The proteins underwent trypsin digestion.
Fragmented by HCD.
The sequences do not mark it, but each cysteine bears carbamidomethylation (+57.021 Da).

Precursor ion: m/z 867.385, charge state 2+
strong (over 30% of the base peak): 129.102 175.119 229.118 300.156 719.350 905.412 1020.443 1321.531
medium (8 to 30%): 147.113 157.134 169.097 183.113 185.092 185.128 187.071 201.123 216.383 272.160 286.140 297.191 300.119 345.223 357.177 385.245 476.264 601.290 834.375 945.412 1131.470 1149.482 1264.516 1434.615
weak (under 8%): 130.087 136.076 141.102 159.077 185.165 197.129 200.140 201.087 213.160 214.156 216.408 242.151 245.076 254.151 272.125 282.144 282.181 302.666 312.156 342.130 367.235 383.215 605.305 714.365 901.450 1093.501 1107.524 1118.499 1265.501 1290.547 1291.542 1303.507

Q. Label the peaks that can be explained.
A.
y1 +R 175.119
y3 +GI 345.223
y4 +M 476.264
y5 +E 605.305
y6 +N 719.350
y7 +D 834.375
y8 +A 905.412
y9 +D 1020.443
y10 +E 1149.482
y11 +D 1264.516
y12 +G 1321.531
y13 +L 1434.615
b2 +LD 229.118
b3 +A 300.156
y10-H2O 1131.470
b3-H2O 282.144
a2 201.123
a3 272.160
internal-AL-CO 157.134
internal-DA-CO 159.077
internal-AL 185.128
internal-DA 187.071
internal-ALG 242.151
internal-DE 245.076
internal-LGD 286.140
internal-DALG 357.177

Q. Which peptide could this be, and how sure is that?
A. LDALGDEDADNEMGIR, near certain